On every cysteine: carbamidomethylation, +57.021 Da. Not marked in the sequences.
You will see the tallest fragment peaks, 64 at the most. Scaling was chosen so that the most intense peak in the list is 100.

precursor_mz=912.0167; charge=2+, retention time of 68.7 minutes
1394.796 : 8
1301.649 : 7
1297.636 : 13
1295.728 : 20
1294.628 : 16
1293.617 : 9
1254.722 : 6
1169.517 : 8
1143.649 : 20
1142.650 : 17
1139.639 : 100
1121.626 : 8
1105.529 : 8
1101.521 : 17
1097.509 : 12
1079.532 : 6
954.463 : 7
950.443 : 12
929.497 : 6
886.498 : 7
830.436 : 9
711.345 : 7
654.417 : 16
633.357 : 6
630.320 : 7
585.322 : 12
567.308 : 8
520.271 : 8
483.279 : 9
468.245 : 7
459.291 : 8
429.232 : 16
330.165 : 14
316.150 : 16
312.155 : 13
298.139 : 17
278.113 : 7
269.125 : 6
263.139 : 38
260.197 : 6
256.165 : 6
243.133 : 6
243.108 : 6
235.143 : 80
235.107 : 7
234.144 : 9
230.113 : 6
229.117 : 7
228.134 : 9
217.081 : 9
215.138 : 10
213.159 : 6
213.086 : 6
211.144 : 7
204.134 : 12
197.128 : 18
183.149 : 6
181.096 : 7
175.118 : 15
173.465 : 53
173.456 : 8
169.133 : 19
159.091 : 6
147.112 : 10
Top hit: VSELVGVPLVTVSVGPDR
Certainty: near certain, 99%
Not ruled out: -
PTMs: none; Calculated monoisotopic mass: 1822.0200 Da; Precursor error: -0.6 ppm; Intensity explained: 32%
Marked peaks: y(1) 175.118; y(6) 630.320; y(8) 830.436; y(9) 929.497; y(11) 1139.639; y(13) 1295.728; y(14) 1394.796; b(3) 316.150; b(4) 429.232; b(6) 585.322; y(11)-H2O 1121.626; b(3)-H2O 298.139; b(6)-H2O 567.308; internal-VGV 256.165; internal-SEL-H2O 312.155; internal-SEL 330.165

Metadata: Digestion protease: trypsin. Setup: Orbitrap Fusion, HCD.